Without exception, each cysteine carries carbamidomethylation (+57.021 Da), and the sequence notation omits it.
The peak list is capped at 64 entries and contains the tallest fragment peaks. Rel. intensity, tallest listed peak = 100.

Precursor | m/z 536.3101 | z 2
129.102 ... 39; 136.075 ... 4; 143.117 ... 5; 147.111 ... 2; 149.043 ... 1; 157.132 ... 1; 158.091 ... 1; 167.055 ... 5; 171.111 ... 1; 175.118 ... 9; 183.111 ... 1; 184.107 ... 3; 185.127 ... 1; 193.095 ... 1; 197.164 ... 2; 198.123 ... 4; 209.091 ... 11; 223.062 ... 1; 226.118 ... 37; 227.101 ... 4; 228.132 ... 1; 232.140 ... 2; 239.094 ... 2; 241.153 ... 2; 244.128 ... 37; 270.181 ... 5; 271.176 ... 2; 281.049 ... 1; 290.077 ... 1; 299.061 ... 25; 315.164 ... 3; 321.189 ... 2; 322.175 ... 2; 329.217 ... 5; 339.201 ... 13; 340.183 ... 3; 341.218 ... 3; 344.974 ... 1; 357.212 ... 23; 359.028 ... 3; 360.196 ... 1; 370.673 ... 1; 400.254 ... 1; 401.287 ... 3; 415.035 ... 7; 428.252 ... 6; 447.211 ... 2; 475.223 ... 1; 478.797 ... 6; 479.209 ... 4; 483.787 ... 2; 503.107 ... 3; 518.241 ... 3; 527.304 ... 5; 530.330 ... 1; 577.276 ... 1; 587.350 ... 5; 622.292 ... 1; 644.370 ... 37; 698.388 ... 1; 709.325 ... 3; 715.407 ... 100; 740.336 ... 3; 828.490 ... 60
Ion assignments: 715.41: y7 | 828.49: y8 | 226.12: b2-H2O | 644.37: y6 | 244.13: b2 | 357.21: b3 | 339.20: b3-H2O | 175.12: y1 | 478.80: y9^2 | 428.25: b4 | 329.22: a3 | 587.35: y5 | 527.30: prec-H2O^2 | 227.10: b2-NH3 | 401.29: y3 | 340.18: b3-NH3 | 271.18: y2-NH3 | 157.13: internal IA-CO | 400.25: a4 | 158.09: y1-NH3 | 185.13: internal IA | 530.33: y4
First choice: DKIAGGEIIR
Assignment confidence: almost certain
Precursor mass error: -2.6 ppm
Intensity explained: 68%
Cleavages seen: 8 of 9
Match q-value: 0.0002
Measured neutral mass: 1070.606 Da
Order taken from the database: none

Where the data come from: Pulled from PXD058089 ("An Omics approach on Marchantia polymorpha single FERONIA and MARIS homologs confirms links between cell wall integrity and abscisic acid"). Taxon: Marchantia polymorpha. Conditions of this sample: run type: fraction series; material: thallus with rhizoids; pooled conditions: Tak-1, Tak-2, Mpfer-1, Mpmri-1; extract: strong cation exchange fractionation; fraction: SCX fraction 7. enzyme=trypsin. Data were collected with HCD fragmentation on Q Exactive Plus.